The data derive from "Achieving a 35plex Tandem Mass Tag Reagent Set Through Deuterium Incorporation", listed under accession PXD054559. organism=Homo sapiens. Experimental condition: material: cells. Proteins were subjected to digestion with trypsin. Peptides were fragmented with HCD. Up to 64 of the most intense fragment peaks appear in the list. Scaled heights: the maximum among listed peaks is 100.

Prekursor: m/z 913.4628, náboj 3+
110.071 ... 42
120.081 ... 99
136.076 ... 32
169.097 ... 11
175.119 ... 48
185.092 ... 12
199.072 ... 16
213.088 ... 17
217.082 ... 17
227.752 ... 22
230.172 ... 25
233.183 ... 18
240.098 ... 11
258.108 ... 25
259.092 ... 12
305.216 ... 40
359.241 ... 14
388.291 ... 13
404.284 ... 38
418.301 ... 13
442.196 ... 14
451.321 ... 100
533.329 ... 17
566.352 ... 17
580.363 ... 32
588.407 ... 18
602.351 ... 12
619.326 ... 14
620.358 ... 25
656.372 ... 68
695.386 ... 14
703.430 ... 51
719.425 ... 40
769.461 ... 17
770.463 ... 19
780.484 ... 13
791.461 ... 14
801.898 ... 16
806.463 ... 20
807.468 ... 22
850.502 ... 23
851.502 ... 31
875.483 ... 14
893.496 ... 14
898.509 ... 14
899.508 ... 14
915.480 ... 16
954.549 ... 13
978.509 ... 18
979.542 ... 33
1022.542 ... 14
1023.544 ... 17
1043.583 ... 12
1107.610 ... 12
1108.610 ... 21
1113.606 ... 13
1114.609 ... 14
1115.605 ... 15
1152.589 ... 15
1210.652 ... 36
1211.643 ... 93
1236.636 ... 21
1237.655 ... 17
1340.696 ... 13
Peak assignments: Imm-F at 120.08, y1 at 175.12, intact tag at 305.22, y3 at 359.24, b1 at 404.28, internal EPSQ at 442.20, b2 at 533.33, b3-H2O at 602.35, b3 at 620.36, y6 at 656.37, b4 at 719.43, y7 at 769.46, b5 at 806.46, b6-H2O at 875.48, b6 at 893.50, y8 at 898.51, y8 M+1 at 899.51, b7 at 1022.54, b7 M+1 at 1023.54, y10 at 1113.61, y10 M+1 at 1114.61, y10 M+2 at 1115.61, y11 at 1210.65
Best candidate: [TMTpro]-VESVSSEETFEPSQELPAEALR, 0.99
Intensity explained: 39%
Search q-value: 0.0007
Source protein: Glycogenin-2 (GYG2, O15488)
Location: 418-439
Taxon: Homo sapiens
Precursor neutral mass: 2737.367 Da
Residues the ladder does not order: E8-E11, S13-Q14, P17-E19, A20-L21